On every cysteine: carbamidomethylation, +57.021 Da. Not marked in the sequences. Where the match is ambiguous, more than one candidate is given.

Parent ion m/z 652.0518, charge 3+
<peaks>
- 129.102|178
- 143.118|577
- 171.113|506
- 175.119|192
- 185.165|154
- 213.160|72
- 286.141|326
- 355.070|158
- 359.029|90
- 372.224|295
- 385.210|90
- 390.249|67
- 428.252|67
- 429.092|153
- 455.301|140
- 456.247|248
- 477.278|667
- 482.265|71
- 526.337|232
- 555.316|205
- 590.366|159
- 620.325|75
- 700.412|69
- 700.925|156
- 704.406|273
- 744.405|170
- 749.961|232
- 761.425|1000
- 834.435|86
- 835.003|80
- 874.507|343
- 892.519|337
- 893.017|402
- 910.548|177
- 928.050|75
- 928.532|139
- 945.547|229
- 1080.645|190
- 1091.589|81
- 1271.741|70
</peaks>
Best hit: VADGLVKVQVALGNISSKR 99%
Modified residues: none
Formula: C85H152N26O26
Calculated mass: 1953.1371 Da
Error: -1.8 ppm
Matched intensity: 82%
Bond coverage: 15 of 18
Neutral mass: 1953.134 Da
Peak annotations: a2 = 143.118, b2 = 171.113, y1 = 175.119, internal-LV-CO = 185.165, internal-LV = 213.160, b3 = 286.141, internal-DGLV = 385.210, y3 = 390.249, a5 = 428.252, internal-VKVQ = 455.301, b5 = 456.247, y4 = 477.278, b6 = 555.316, y5 = 590.366, y13²⁺ = 700.412, y6 = 704.406, y7-NH3 = 744.405, y14²⁺ = 749.961, y7 = 761.425, y16²⁺ = 835.003, y8 = 874.507, y17²⁺ = 892.519, y17²⁺ isotope = 893.017, b9 = 910.548, y18²⁺ = 928.050, y9-NH3 = 928.532, y9 = 945.547, b11 = 1080.645, y12 = 1271.741

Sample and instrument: Sample: Homo sapiens. Proteins were digested with trypsin. These are HCD spectra.